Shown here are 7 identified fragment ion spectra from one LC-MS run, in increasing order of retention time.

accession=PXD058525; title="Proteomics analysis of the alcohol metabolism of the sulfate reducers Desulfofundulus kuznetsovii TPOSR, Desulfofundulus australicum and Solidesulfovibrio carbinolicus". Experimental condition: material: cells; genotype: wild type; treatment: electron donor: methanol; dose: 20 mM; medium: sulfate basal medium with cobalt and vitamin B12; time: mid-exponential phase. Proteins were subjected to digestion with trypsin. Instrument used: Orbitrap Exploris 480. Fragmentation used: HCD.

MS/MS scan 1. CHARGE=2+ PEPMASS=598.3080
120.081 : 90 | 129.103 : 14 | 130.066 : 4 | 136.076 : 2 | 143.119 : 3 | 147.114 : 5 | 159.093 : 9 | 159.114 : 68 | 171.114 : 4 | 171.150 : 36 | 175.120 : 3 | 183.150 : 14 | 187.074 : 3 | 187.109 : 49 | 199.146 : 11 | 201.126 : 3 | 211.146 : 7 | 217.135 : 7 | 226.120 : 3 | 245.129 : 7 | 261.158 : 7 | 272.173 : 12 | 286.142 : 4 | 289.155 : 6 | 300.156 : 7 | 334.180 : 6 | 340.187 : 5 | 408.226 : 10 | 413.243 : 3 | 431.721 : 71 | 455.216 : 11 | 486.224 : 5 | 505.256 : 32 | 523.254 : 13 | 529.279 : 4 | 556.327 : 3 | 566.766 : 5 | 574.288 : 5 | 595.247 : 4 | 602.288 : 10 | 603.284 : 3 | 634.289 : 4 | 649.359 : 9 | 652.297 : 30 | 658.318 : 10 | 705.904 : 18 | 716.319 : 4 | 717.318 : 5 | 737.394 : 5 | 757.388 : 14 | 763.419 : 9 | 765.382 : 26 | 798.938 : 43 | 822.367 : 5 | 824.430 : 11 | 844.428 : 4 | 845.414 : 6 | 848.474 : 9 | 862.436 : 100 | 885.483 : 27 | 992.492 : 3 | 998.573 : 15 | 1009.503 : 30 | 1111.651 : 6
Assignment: SVFPIEDFNK, 99%
Calculated mass: 1194.5921 Da; Mass error: +7.8 ppm; Stretches of unproven order: S1-V2
What each peak is:
120.081 : 90 (imm(F)) | 129.103 : 14 (y1-H2O) | 130.066 : 4 (n/a) | 136.076 : 2 (n/a) | 143.119 : 3 (n/a) | 147.114 : 5 (y1) | 159.093 : 9 (n/a) | 159.114 : 68 (a2) | 171.114 : 4 (n/a) | 171.150 : 36 (n/a) | 175.120 : 3 (n/a) | 183.150 : 14 (int PI-CO) | 187.074 : 3 (n/a) | 187.109 : 49 (b2) | 199.146 : 11 (n/a) | 201.126 : 3 (n/a) | 211.146 : 7 (int PI) | 217.135 : 7 (int FP-CO) | 226.120 : 3 (n/a) | 245.129 : 7 (int FP) | 261.158 : 7 (y2) | 272.173 : 12 (n/a) | 286.142 : 4 (n/a) | 289.155 : 6 (n/a) | 300.156 : 7 (n/a) | 334.180 : 6 (b3) | 340.187 : 5 (int PIE) | 408.226 : 10 (y3) | 413.243 : 3 (n/a) | 431.721 : 71 (y7²⁺) | 455.216 : 11 (int PIED) | 486.224 : 5 (n/a) | 505.256 : 32 (y8²⁺) | 523.254 : 13 (y4) | 529.279 : 4 (n/a) | 556.327 : 3 (n/a) | 566.766 : 5 (n/a) | 574.288 : 5 (n/a) | 595.247 : 4 (n/a) | 602.288 : 10 (int PIEDF) | 603.284 : 3 (n/a) | 634.289 : 4 (y5-H2O) | 649.359 : 9 (n/a) | 652.297 : 30 (y5) | 658.318 : 10 (n/a) | 705.904 : 18 (n/a) | 716.319 : 4 (n/a) | 717.318 : 5 (n/a) | 737.394 : 5 (n/a) | 757.388 : 14 (n/a) | 763.419 : 9 (n/a) | 765.382 : 26 (y6) | 798.938 : 43 (n/a) | 822.367 : 5 (n/a) | 824.430 : 11 (n/a) | 844.428 : 4 (y7-H2O) | 845.414 : 6 (y7-NH3) | 848.474 : 9 (n/a) | 862.436 : 100 (y7) | 885.483 : 27 (n/a) | 992.492 : 3 (n/a) | 998.573 : 15 (n/a) | 1009.503 : 30 (y8) | 1111.651 : 6 (n/a)
Likely interfering peptide: VVADLGELIKVEQEPR [z=3] - y1 175.120, b2 199.146, y2 272.173, y4 529.279, y5 658.318, y6 757.388, y7 885.483, y8 998.573, y9 1111.651

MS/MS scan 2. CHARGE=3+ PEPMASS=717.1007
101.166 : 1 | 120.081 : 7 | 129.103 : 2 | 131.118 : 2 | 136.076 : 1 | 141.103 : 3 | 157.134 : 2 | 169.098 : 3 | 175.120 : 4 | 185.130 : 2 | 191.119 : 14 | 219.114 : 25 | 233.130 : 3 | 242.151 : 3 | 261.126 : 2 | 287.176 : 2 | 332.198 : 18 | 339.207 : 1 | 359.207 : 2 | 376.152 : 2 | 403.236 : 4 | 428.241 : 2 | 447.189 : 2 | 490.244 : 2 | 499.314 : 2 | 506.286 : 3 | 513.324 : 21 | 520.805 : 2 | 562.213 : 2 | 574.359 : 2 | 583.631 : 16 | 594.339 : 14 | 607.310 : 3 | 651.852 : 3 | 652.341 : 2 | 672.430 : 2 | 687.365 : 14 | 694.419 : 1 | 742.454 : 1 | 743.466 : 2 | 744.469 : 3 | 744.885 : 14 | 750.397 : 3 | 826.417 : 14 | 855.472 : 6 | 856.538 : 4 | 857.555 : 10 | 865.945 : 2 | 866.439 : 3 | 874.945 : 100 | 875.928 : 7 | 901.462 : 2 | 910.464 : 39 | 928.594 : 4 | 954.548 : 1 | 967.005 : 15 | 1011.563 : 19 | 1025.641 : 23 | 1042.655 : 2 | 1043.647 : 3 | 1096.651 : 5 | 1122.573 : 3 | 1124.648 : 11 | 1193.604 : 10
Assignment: AIRQLSADVGIPAGLIELGKK, 90%
Calculated mass: 2148.2630 Da; Mass error: +8.0 ppm; Stretches of unproven order: A1-I2, R3-D8, G14-I16, E17-K21
What each peak is:
101.166 : 1 (n/a) | 120.081 : 7 (n/a) | 129.103 : 2 (y1-H2O) | 131.118 : 2 (n/a) | 136.076 : 1 (n/a) | 141.103 : 3 (n/a) | 157.134 : 2 (a2) | 169.098 : 3 (n/a) | 175.120 : 4 (n/a) | 185.130 : 2 (b2) | 191.119 : 14 (n/a) | 219.114 : 25 (n/a) | 233.130 : 3 (n/a) | 242.151 : 3 (int AGL) | 261.126 : 2 (n/a) | 287.176 : 2 (n/a) | 332.198 : 18 (n/a) | 339.207 : 1 (int GIPA) | 359.207 : 2 (n/a) | 376.152 : 2 (n/a) | 403.236 : 4 (n/a) | 428.241 : 2 (b8²⁺) | 447.189 : 2 (n/a) | 490.244 : 2 (n/a) | 499.314 : 2 (n/a) | 506.286 : 3 (b10²⁺) | 513.324 : 21 (y10²⁺) | 520.805 : 2 (n/a) | 562.213 : 2 (n/a) | 574.359 : 2 (y5) | 583.631 : 16 (n/a) | 594.339 : 14 (n/a) | 607.310 : 3 (n/a) | 651.852 : 3 (n/a) | 652.341 : 2 (n/a) | 672.430 : 2 (n/a) | 687.365 : 14 (n/a) | 694.419 : 1 (n/a) | 742.454 : 1 (n/a) | 743.466 : 2 (n/a) | 744.469 : 3 (n/a) | 744.885 : 14 (n/a) | 750.397 : 3 (n/a) | 826.417 : 14 (n/a) | 855.472 : 6 (b8) | 856.538 : 4 (n/a) | 857.555 : 10 (y8) | 865.945 : 2 (n/a) | 866.439 : 3 (n/a) | 874.945 : 100 (n/a) | 875.928 : 7 (n/a) | 901.462 : 2 (n/a) | 910.464 : 39 (n/a) | 928.594 : 4 (y9) | 954.548 : 1 (b9) | 967.005 : 15 (n/a) | 1011.563 : 19 (b10) | 1025.641 : 23 (y10) | 1042.655 : 2 (n/a) | 1043.647 : 3 (n/a) | 1096.651 : 5 (a11) | 1122.573 : 3 (n/a) | 1124.648 : 11 (b11) | 1193.604 : 10 (n/a)

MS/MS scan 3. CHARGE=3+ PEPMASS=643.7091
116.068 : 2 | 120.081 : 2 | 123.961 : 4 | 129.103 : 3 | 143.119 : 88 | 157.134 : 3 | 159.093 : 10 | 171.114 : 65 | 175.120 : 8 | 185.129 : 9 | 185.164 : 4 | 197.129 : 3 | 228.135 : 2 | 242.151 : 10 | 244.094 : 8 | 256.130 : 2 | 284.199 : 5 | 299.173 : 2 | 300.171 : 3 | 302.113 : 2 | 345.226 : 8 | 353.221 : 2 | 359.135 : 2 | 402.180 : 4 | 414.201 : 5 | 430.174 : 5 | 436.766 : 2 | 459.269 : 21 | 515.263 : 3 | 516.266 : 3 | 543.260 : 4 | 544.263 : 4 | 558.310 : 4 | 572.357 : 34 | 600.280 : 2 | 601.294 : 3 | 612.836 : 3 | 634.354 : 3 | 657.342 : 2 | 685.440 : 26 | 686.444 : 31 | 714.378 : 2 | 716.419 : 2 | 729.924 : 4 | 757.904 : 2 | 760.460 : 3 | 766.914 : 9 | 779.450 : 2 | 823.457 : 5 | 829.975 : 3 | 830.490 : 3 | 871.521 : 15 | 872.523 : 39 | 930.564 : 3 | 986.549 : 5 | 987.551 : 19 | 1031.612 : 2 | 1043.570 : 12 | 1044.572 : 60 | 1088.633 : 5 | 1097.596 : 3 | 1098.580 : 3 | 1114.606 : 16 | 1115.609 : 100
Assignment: IAVIGGGSWGTTLADLAAKK, 90%
Calculated mass: 1928.0731 Da; Mass error: +16.8 ppm; Stretches of unproven order: I1-A2, G5-W9, T12-K20
What each peak is:
116.068 : 2 (n/a) | 120.081 : 2 (n/a) | 123.961 : 4 (n/a) | 129.103 : 3 (y1-H2O) | 143.119 : 88 (n/a) | 157.134 : 3 (a2) | 159.093 : 10 (imm(W)) | 171.114 : 65 (n/a) | 175.120 : 8 (n/a) | 185.129 : 9 (b2) | 185.164 : 4 (n/a) | 197.129 : 3 (n/a) | 228.135 : 2 (n/a) | 242.151 : 10 (n/a) | 244.094 : 8 (n/a) | 256.130 : 2 (n/a) | 284.199 : 5 (b3) | 299.173 : 2 (n/a) | 300.171 : 3 (n/a) | 302.113 : 2 (n/a) | 345.226 : 8 (n/a) | 353.221 : 2 (n/a) | 359.135 : 2 (n/a) | 402.180 : 4 (n/a) | 414.201 : 5 (n/a) | 430.174 : 5 (n/a) | 436.766 : 2 (n/a) | 459.269 : 21 (n/a) | 515.263 : 3 (n/a) | 516.266 : 3 (n/a) | 543.260 : 4 (n/a) | 544.263 : 4 (n/a) | 558.310 : 4 (n/a) | 572.357 : 34 (n/a) | 600.280 : 2 (n/a) | 601.294 : 3 (n/a) | 612.836 : 3 (n/a) | 634.354 : 3 (n/a) | 657.342 : 2 (n/a) | 685.440 : 26 (n/a) | 686.444 : 31 (n/a) | 714.378 : 2 (n/a) | 716.419 : 2 (n/a) | 729.924 : 4 (n/a) | 757.904 : 2 (y16-H2O²⁺) | 760.460 : 3 (n/a) | 766.914 : 9 (y16²⁺) | 779.450 : 2 (n/a) | 823.457 : 5 (y17²⁺) | 829.975 : 3 (n/a) | 830.490 : 3 (n/a) | 871.521 : 15 (n/a) | 872.523 : 39 (n/a) | 930.564 : 3 (y9) | 986.549 : 5 (n/a) | 987.551 : 19 (n/a) | 1031.612 : 2 (y10) | 1043.570 : 12 (n/a) | 1044.572 : 60 (n/a) | 1088.633 : 5 (y11) | 1097.596 : 3 (n/a) | 1098.580 : 3 (n/a) | 1114.606 : 16 (n/a) | 1115.609 : 100 (n/a)
Likely interfering peptide: AVAGDWLLNGIR [z=2] - b2 171.114, y1 175.120, b3 242.151, b4 299.173, y3 345.226, b5 414.201, y4 459.269, y5 572.357, b6 600.280, y6 685.440, y7 871.521, y8 986.549, y9 1043.570, y10 1114.606

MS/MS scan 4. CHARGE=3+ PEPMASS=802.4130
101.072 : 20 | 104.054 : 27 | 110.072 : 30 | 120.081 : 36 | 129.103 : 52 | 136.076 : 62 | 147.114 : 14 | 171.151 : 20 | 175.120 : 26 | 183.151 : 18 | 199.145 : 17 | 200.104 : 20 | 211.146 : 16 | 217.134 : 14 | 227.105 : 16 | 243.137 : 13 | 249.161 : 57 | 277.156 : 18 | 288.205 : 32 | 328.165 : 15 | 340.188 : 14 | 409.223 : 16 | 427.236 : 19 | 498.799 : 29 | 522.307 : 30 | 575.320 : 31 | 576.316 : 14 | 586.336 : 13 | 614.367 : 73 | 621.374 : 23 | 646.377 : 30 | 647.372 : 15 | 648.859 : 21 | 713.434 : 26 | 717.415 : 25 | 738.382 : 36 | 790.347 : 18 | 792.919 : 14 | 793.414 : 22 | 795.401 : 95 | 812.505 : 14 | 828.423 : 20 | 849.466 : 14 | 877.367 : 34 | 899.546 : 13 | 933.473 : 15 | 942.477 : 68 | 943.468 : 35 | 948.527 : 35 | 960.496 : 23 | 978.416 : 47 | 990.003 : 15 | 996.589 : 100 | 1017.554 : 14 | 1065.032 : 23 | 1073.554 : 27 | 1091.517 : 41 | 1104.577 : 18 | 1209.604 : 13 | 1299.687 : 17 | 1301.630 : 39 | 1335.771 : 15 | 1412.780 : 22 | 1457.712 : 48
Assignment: AGAQVITAHVPLSSMFGYATDLR, 90%
Calculated mass: 2404.2209 Da; Mass error: -1.6 ppm; Stretches of unproven order: A1-A3, T7-H9, P11-M15, A19-D21
What each peak is:
101.072 : 20 (a2) | 104.054 : 27 (imm(M)) | 110.072 : 30 (imm(H)) | 120.081 : 36 (imm(F)) | 129.103 : 52 (n/a) | 136.076 : 62 (imm(Y)) | 147.114 : 14 (n/a) | 171.151 : 20 (n/a) | 175.120 : 26 (y1) | 183.151 : 18 (n/a) | 199.145 : 17 (n/a) | 200.104 : 20 (b3) | 211.146 : 16 (n/a) | 217.134 : 14 (n/a) | 227.105 : 16 (n/a) | 243.137 : 13 (n/a) | 249.161 : 57 (n/a) | 277.156 : 18 (n/a) | 288.205 : 32 (y2) | 328.165 : 15 (b4) | 340.188 : 14 (n/a) | 409.223 : 16 (b5-H2O) | 427.236 : 19 (b5) | 498.799 : 29 (n/a) | 522.307 : 30 (b6-H2O) | 575.320 : 31 (y5) | 576.316 : 14 (n/a) | 586.336 : 13 (n/a) | 614.367 : 73 (n/a) | 621.374 : 23 (n/a) | 646.377 : 30 (n/a) | 647.372 : 15 (n/a) | 648.859 : 21 (n/a) | 713.434 : 26 (n/a) | 717.415 : 25 (n/a) | 738.382 : 36 (y6) | 790.347 : 18 (n/a) | 792.919 : 14 (n/a) | 793.414 : 22 (n/a) | 795.401 : 95 (y7) | 812.505 : 14 (n/a) | 828.423 : 20 (n/a) | 849.466 : 14 (b9) | 877.367 : 34 (n/a) | 899.546 : 13 (n/a) | 933.473 : 15 (y17²⁺) | 942.477 : 68 (y8) | 943.468 : 35 (n/a) | 948.527 : 35 (b10) | 960.496 : 23 (n/a) | 978.416 : 47 (n/a) | 990.003 : 15 (y18²⁺) | 996.589 : 100 (n/a) | 1017.554 : 14 (n/a) | 1065.032 : 23 (n/a) | 1073.554 : 27 (n/a) | 1091.517 : 41 (n/a) | 1104.577 : 18 (n/a) | 1209.604 : 13 (n/a) | 1299.687 : 17 (n/a) | 1301.630 : 39 (n/a) | 1335.771 : 15 (n/a) | 1412.780 : 22 (n/a) | 1457.712 : 48 (y13)

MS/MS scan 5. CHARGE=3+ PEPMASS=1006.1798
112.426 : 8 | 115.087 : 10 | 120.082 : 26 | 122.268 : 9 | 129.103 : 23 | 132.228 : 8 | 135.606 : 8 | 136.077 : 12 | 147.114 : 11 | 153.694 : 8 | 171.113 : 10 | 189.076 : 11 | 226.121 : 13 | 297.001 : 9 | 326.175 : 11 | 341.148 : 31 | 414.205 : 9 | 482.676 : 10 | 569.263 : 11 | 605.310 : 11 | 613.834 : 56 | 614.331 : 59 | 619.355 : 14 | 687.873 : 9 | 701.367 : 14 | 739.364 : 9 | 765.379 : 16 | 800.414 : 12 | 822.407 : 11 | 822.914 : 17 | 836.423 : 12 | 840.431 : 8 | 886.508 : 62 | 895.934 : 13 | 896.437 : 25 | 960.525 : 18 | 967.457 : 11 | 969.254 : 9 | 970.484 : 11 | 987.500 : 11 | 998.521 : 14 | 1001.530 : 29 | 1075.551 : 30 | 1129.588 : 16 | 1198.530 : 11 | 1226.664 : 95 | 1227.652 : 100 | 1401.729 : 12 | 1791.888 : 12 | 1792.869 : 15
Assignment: IGENFTAKVDPLDENFPQDPAVEVMLK, 90%
Calculated mass: 3015.4899 Da; Mass error: +9.2 ppm; Stretches of unproven order: I1-G2, E3-N4, F5-V9, P11-E14, P20-V22, E23-L26
What each peak is:
112.426 : 8 (n/a) | 115.087 : 10 (n/a) | 120.082 : 26 (imm(F)) | 122.268 : 9 (n/a) | 129.103 : 23 (y1-H2O) | 132.228 : 8 (n/a) | 135.606 : 8 (n/a) | 136.077 : 12 (n/a) | 147.114 : 11 (y1) | 153.694 : 8 (n/a) | 171.113 : 10 (b2) | 189.076 : 11 (n/a) | 226.121 : 13 (int PQ) | 297.001 : 9 (n/a) | 326.175 : 11 (int DPL) | 341.148 : 31 (int PQD) | 414.205 : 9 (b4) | 482.676 : 10 (n/a) | 569.263 : 11 (int PLDEN) | 605.310 : 11 (y11-NH3²⁺) | 613.834 : 56 (y11²⁺) | 614.331 : 59 (y11²⁺ 13C) | 619.355 : 14 (y5) | 687.873 : 9 (n/a) | 701.367 : 14 (n/a) | 739.364 : 9 (n/a) | 765.379 : 16 (b14²⁺) | 800.414 : 12 (n/a) | 822.407 : 11 (b15²⁺) | 822.914 : 17 (b15²⁺ 13C) | 836.423 : 12 (n/a) | 840.431 : 8 (n/a) | 886.508 : 62 (y8) | 895.934 : 13 (b16²⁺) | 896.437 : 25 (b16²⁺ 13C) | 960.525 : 18 (b9) | 967.457 : 11 (n/a) | 969.254 : 9 (n/a) | 970.484 : 11 (n/a) | 987.500 : 11 (n/a) | 998.521 : 14 (n/a) | 1001.530 : 29 (y9) | 1075.551 : 30 (b10) | 1129.588 : 16 (y10) | 1198.530 : 11 (n/a) | 1226.664 : 95 (y11) | 1227.652 : 100 (n/a) | 1401.729 : 12 (n/a) | 1791.888 : 12 (n/a) | 1792.869 : 15 (n/a)

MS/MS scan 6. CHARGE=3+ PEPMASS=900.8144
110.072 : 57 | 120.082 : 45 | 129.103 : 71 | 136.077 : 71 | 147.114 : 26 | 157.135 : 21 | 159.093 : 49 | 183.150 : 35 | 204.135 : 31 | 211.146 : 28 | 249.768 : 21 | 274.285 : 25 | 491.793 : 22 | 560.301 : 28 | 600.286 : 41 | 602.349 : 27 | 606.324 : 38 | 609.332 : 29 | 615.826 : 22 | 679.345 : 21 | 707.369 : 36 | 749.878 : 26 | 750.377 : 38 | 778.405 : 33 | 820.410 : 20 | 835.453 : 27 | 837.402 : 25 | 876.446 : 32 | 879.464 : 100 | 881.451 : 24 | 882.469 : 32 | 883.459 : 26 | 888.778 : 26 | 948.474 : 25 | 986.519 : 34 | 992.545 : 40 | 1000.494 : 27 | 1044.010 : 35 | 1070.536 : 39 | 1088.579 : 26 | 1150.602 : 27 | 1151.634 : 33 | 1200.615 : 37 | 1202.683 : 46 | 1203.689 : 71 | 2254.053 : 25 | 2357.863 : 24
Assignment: KKYDLSFSTGAWNPLLTAFDVQAK, 90%
Calculated mass: 2699.3959 Da; Mass error: +9.4 ppm; Stretches of unproven order: Y3-F7, S8-T9, G10-N13, P14-L15, D20-A23
What each peak is:
110.072 : 57 (n/a) | 120.082 : 45 (imm(F)) | 129.103 : 71 (b2²⁺) | 136.077 : 71 (imm(Y)) | 147.114 : 26 (y1) | 157.135 : 21 (n/a) | 159.093 : 49 (imm(W)) | 183.150 : 35 (int PL-CO) | 204.135 : 31 (n/a) | 211.146 : 28 (int PL) | 249.768 : 21 (n/a) | 274.285 : 25 (n/a) | 491.793 : 22 (n/a) | 560.301 : 28 (y5) | 600.286 : 41 (n/a) | 602.349 : 27 (n/a) | 606.324 : 38 (n/a) | 609.332 : 29 (n/a) | 615.826 : 22 (n/a) | 679.345 : 21 (n/a) | 707.369 : 36 (y6) | 749.878 : 26 (b13²⁺) | 750.377 : 38 (b13²⁺ 13C) | 778.405 : 33 (y7) | 820.410 : 20 (n/a) | 835.453 : 27 (n/a) | 837.402 : 25 (n/a) | 876.446 : 32 (n/a) | 879.464 : 100 (y8) | 881.451 : 24 (n/a) | 882.469 : 32 (b7) | 883.459 : 26 (n/a) | 888.778 : 26 (n/a) | 948.474 : 25 (n/a) | 986.519 : 34 (n/a) | 992.545 : 40 (y9) | 1000.494 : 27 (n/a) | 1044.010 : 35 (n/a) | 1070.536 : 39 (b9) | 1088.579 : 26 (y10-NH3) | 1150.602 : 27 (n/a) | 1151.634 : 33 (n/a) | 1200.615 : 37 (n/a) | 1202.683 : 46 (y11) | 1203.689 : 71 (n/a) | 2254.053 : 25 (n/a) | 2357.863 : 24 (n/a)

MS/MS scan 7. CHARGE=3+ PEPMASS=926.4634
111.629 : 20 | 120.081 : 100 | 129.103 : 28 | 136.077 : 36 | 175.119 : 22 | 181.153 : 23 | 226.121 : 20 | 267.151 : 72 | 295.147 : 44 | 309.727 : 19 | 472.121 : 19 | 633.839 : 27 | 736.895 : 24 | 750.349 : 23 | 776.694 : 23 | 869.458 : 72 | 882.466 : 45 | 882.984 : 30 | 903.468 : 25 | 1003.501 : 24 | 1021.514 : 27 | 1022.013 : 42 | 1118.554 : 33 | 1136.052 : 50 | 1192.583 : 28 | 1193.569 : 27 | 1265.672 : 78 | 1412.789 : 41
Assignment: FFVGGPMGSGNQWFPWIHLTDEVR, 90%
Calculated mass: 2776.3220 Da; Mass error: +16.7 ppm; Stretches of unproven order: G4-M7, G8-F14, P15-I17, H18-V23
What each peak is:
111.629 : 20 (n/a) | 120.081 : 100 (imm(F)) | 129.103 : 28 (n/a) | 136.077 : 36 (n/a) | 175.119 : 22 (y1) | 181.153 : 23 (n/a) | 226.121 : 20 (n/a) | 267.151 : 72 (a2) | 295.147 : 44 (b2) | 309.727 : 19 (n/a) | 472.121 : 19 (n/a) | 633.839 : 27 (n/a) | 736.895 : 24 (n/a) | 750.349 : 23 (n/a) | 776.694 : 23 (n/a) | 869.458 : 72 (y7) | 882.466 : 45 (n/a) | 882.984 : 30 (n/a) | 903.468 : 25 (n/a) | 1003.501 : 24 (n/a) | 1021.514 : 27 (y17²⁺) | 1022.013 : 42 (y17²⁺ 13C) | 1118.554 : 33 (n/a) | 1136.052 : 50 (n/a) | 1192.583 : 28 (y21²⁺) | 1193.569 : 27 (n/a) | 1265.672 : 78 (y10) | 1412.789 : 41 (n/a)